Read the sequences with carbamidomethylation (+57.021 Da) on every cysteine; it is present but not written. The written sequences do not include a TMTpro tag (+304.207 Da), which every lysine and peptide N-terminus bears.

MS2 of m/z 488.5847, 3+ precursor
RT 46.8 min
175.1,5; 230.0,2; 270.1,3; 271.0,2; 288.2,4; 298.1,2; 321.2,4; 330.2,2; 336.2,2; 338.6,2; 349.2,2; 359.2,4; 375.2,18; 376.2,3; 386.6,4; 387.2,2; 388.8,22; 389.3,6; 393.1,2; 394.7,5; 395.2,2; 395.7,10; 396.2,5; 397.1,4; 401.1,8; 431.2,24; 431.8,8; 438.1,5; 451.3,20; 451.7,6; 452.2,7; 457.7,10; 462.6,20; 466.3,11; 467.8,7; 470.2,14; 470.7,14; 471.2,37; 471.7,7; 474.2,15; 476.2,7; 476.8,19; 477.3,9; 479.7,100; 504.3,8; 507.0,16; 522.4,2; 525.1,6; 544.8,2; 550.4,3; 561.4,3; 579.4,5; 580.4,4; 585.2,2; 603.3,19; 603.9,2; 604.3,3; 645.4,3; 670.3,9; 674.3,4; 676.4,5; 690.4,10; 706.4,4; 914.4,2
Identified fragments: 175.1 y1+, 288.2 y2+, 359.2 y3+, 474.2 y4+, 603.3 y5+, 674.3 y6+, 394.7 y7++, 561.4 b3+, 676.4 b4+, 395.7 b5++, 431.2 b6++
Leading candidate: ANADNAEDALR
Probability: 0.99
Lower-ranked matches: none
PTMs: only the fixed ones
Chemical formula: C53[13C]7H99N17[15N]2O23
Monoisotopic mass: 1462.7337 Da
Explained intensity: 17%
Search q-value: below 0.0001
Measured neutral mass: 1462.732 Da
Order not shown by the fragments: A1-A3

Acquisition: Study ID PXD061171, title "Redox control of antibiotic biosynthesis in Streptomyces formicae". Sampled organism(s): Streptomyces formicae. The sample: material: whole-cell biomass; medium: SFM agar; time: 5 days growth. The digestion used trypsin. Data were collected with CID fragmentation on Orbitrap Eclipse. MS2 resolution: low (0.5 m/z tolerance).